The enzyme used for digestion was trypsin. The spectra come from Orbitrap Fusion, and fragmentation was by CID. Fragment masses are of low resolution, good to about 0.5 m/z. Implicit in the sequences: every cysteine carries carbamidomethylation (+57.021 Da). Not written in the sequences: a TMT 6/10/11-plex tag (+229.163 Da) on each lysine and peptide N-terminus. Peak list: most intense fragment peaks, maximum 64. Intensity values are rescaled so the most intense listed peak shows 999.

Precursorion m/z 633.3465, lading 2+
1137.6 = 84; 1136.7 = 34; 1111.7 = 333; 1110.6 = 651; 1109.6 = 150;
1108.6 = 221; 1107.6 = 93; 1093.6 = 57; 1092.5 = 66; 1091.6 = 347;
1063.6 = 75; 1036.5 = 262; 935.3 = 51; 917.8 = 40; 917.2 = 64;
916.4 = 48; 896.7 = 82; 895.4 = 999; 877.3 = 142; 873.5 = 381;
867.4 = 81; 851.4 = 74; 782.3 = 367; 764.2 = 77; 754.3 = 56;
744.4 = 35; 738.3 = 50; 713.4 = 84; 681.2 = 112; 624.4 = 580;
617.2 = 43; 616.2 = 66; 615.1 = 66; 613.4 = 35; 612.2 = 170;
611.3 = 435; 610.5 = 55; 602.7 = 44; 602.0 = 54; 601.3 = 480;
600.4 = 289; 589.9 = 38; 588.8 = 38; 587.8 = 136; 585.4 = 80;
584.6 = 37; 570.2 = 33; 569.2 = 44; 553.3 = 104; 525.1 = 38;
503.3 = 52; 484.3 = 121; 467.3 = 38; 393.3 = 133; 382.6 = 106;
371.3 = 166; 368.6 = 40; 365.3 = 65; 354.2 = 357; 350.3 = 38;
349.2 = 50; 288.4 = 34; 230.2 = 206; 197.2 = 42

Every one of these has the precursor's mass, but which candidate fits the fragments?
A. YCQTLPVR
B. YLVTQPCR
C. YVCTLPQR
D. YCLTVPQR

Answer A: YCQTLPVR. b and y ion matches: 11 for A, 3 for B, 3 for C and 6 for D.

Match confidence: 99%
Assigned peaks: y3-17 = 354.2 | a1 = 365.3 | y3 = 371.3 | b1 = 393.3 | y4-17 = 467.3 | y4 = 484.3 | b2 = 553.3 | y5 = 585.4 | p-18^2+ = 624.4 | b3 = 681.2 | y6 = 713.4 | b4 = 782.3 | y7 = 873.5 | b5-18 = 877.3 | b5 = 895.4 | a7 = 1063.6 | b7 = 1091.6 | b7 isotope = 1092.5